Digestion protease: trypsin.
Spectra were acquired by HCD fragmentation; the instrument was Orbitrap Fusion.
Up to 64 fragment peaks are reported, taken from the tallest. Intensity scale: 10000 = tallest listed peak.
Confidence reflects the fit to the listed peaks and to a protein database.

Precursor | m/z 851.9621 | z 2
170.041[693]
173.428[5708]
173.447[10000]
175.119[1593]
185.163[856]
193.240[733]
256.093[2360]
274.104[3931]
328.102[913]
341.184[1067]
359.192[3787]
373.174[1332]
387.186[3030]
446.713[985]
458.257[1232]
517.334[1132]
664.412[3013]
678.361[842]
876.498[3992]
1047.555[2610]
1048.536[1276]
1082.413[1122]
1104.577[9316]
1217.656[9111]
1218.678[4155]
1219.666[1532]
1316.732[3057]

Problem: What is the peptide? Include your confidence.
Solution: GTDIVLGGNPDFLTKR - secure, 99%

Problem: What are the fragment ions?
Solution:
y1	175.119
b3-H2O	256.093
b3	274.104
a4	359.192
b4	387.186
y5	664.412
y7	876.498
y9	1047.555
y10	1104.577
y11	1217.656
y12	1316.732